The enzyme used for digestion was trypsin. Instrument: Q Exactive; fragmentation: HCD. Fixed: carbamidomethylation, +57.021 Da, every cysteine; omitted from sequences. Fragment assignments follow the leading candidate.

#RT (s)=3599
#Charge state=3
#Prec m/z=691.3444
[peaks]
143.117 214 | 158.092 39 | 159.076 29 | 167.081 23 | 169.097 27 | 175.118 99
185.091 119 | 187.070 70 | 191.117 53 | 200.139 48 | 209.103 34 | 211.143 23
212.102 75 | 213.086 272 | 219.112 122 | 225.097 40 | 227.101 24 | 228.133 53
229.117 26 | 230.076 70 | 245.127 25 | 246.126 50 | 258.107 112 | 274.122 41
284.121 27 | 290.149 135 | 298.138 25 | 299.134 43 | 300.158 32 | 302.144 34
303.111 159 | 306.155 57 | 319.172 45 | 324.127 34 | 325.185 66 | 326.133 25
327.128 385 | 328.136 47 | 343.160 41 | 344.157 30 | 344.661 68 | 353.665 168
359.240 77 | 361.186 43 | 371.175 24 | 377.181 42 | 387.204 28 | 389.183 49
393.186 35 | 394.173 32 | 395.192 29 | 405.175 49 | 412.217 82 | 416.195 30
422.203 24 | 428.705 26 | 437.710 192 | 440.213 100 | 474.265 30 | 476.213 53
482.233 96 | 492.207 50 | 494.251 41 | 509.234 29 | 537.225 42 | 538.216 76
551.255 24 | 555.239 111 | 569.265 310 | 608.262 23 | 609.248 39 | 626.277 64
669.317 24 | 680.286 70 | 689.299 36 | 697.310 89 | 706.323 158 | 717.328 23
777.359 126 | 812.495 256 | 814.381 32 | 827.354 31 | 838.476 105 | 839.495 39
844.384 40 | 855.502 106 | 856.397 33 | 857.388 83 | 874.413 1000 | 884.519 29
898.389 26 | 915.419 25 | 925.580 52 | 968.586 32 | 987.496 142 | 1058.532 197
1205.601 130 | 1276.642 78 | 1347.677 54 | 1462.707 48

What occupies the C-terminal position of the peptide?
Arginine [R].

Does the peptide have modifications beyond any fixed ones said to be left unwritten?
None to report.

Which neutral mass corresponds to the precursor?
It is 2071.011 Da, since (m/z − 1.00728) × 3 gives that value.

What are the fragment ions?
175.118 = y1 +R, 319.172 = y3 +SG, 482.233 = y4 +Y, 569.265 = y5 +S, 706.323 = y6 +H, 353.665 = y6^2+, 777.359 = y7 +A, 389.183 = y7^2+, 874.413 = y8 +P, 437.710 = y8^2+, 987.496 = y9 +L, 494.251 = y9^2+, 1058.532 = y10 +A, 1205.601 = y11 +F, 1276.642 = y12 +A, 1347.677 = y13 +A, 1462.707 = y14 +D, 158.092 = y1-NH3, 302.144 = y3-NH3, 551.255 = y5-H2O, 689.299 = y6-NH3, 344.661 = y6-H2O^2+, 856.397 = y8-H2O, 857.388 = y8-NH3, 428.705 = y8-H2O^2+, 143.117 = a2, 159.076 = internal DA-CO, 169.097 = internal PA, 185.091 = internal PD-CO, 187.070 = internal DA, 191.117 = internal AF-CO, 200.139 = internal NL-CO, 209.103 = internal AH, 211.143 = internal IP, 213.086 = internal PD, 219.112 = internal AF, 225.097 = internal HS, 228.133 = internal NL, 229.117 = internal LD, 230.076 = internal DN, 258.107 = internal DAA, 290.149 = internal AAF, 306.155 = internal PAH, 327.128 = internal PDN, 343.160 = internal DNL, 361.186 = internal AAFA, 393.186 = internal PAHS, 405.175 = internal DAAF, 440.213 = internal IPDN, 555.239 = internal PDNLD, 626.277 = internal PDNLDA

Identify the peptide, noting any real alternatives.
GIPDNLDAAFALPAHSYSGR
Match probability: 0.99

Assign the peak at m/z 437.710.
The ion at m/z 437.710 is y8^2+, corresponding to the last 8 residues (PAHSYSGR), charge 2+.